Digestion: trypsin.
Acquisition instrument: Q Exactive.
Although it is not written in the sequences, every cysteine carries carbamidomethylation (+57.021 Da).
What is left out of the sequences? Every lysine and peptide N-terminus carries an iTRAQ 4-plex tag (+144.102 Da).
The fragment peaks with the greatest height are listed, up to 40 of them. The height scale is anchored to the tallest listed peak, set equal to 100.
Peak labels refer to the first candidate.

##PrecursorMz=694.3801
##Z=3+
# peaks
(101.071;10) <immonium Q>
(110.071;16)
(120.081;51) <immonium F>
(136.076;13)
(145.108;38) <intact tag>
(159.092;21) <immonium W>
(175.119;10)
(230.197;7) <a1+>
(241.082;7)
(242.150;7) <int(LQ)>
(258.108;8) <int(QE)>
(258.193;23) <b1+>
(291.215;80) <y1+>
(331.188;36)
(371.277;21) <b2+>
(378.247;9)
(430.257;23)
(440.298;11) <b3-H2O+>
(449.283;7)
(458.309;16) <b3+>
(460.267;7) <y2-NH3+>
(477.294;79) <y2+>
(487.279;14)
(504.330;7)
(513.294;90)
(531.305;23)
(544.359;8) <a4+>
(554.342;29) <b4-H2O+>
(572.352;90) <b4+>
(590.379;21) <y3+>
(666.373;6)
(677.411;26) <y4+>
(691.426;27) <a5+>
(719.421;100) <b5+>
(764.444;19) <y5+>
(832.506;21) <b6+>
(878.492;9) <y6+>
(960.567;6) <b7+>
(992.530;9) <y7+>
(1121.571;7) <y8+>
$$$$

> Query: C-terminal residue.
K, that is, lysine.

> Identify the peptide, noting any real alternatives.
IISNFLQENNSSLWK
Assignment confidence: 99%
Could also be: none in contention